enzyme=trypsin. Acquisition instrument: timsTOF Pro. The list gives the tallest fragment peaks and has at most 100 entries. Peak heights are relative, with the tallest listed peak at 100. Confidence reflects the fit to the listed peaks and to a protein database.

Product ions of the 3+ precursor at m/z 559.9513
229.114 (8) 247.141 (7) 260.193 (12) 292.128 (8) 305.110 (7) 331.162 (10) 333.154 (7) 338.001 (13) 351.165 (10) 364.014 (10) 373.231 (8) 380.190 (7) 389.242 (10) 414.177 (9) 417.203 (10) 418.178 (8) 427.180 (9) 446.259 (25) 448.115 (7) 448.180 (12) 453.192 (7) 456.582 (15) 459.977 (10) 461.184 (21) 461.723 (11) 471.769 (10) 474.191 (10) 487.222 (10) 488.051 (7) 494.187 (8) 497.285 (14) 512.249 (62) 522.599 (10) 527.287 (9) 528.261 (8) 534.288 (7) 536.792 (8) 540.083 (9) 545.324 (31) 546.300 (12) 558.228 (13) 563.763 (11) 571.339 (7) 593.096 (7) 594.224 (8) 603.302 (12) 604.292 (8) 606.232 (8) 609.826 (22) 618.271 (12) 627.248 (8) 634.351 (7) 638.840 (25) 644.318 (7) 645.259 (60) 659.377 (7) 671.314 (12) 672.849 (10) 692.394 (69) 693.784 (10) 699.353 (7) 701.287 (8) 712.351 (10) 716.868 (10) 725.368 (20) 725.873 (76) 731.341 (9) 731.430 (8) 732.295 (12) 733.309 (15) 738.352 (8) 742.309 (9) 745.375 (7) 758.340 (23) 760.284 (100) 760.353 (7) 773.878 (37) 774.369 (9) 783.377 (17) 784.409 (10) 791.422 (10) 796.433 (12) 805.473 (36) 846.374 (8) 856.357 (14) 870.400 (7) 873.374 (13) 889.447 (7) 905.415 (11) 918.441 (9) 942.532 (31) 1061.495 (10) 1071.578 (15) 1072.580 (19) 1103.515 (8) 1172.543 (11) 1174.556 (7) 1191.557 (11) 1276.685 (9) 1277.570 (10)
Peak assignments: b(2) at 229.11, y(2) at 260.19, int. SGF at 292.13, int. EHI at 380.19, y(3) at 389.24, int. FEH at 414.18, y(4) at 446.26, y(8)(2+) at 471.77, int. HIFV at 497.29, y(9)-18(2+) at 527.29, y(5) at 545.32, y(10)(2+) at 609.83, y(12)-18(2+) at 672.85, y(6) at 692.39, y(13)-17(2+) at 716.87, y(13)(2+) at 725.37, y(14)-18(2+) at 773.88, y(14)-17(2+) at 774.37, y(7) at 805.47, b(8) at 873.37, y(8) at 942.53, y(9) at 1071.58, y(9) iso1 at 1072.58
Proposed peptide: LDSSGFEHIFVGEIK
Probability correct: 99%
Mods: none | Formula: C77H116N18O24 | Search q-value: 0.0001